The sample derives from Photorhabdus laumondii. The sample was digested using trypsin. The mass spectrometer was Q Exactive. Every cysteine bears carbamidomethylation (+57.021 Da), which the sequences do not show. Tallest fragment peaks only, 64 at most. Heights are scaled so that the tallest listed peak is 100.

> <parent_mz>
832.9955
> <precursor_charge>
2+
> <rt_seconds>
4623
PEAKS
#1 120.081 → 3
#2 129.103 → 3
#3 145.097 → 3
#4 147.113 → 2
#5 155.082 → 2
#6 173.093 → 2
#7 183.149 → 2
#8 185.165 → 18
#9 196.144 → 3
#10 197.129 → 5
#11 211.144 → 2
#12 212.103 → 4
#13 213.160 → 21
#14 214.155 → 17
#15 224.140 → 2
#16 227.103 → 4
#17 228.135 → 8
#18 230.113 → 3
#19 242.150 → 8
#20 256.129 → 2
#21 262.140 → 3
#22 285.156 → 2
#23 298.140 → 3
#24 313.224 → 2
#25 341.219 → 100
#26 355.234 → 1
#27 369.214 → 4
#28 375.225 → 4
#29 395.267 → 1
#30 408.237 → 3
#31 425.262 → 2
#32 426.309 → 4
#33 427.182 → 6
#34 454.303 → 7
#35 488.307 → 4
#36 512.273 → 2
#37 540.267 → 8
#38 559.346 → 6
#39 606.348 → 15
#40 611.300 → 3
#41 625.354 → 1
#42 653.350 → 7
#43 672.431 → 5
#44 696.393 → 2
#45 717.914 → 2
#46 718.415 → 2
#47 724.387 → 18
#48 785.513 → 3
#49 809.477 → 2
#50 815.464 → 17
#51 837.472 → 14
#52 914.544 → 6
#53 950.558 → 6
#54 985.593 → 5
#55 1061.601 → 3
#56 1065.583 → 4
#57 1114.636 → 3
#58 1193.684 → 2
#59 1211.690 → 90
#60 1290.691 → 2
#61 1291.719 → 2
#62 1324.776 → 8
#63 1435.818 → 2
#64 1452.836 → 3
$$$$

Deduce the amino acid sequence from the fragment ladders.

Neutral mass 1663.976 Da (precursor m/z 832.9955, 2+).

From a start of water plus a proton (19.018), the y ions read from the C-terminal end:
y1 147.113: +128.095 = K
y2 262.140: +115.027 = D
y3 375.225: +113.085 = L/I
y4 488.307: +113.082 = L/I
y5 559.346: +71.039 = A
y6 672.431: +113.085 = L/I
y7 785.513: +113.082 = L/I
y9 985.593: +200.080 = perhaps A + E (order unknown)
y10 1114.636: +129.043 = E
y11 1211.690: +97.054 = P
y12 1324.776: +113.086 = L/I
y13 1452.836: +128.060 = Q
Remaining mass between the last y ion and MH+: 212.15 = perhaps L/I + V (order unknown)

For the b series, read from the N-terminus and start from a proton (1.007):
b2 213.160: +212.153 = perhaps L/I + V (order unknown)
b3 341.219: +128.059 = Q
b4 454.303: +113.084 = L/I

From these steps alone: {212.153}QLPE{200.080}LLALLDK. Any L could be I.

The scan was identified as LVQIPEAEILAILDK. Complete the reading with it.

212.153 = LV (calculated 212.152)
200.080 = AE (calculated 200.080)
Whole peptide: calculated 1663.976 Da, measured 1663.976.

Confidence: very high, 99%
Peak annotations: 129.103 (y1-H2O+), 147.113 (y1+), 183.149 (internal IP-CO), 185.165 (a2+), 211.144 (internal IP), 213.160 (b2+), 214.155 (internal QI-CO), 227.103 (internal PE), 228.135 (internal VQ), 242.150 (internal QI), 262.140 (y2+), 298.140 (internal PEA), 313.224 (a3+), 341.219 (b3+), 375.225 (y3+), 426.309 (a4+), 427.182 (internal PEAE), 454.303 (b4+), 488.307 (y4+), 540.267 (internal PEAEI), 559.346 (y5+), 606.348 (y11++), 653.350 (internal PEAEIL), 672.431 (y6+), 717.914 (y13-H2O++), 718.415 (y13-H2O++ iso1), 785.513 (y7+), 985.593 (y9+), 1114.636 (y10+), 1193.684 (y11-H2O+), 1211.690 (y11+), 1324.776 (y12+), 1435.818 (y13-NH3+), 1452.836 (y13+)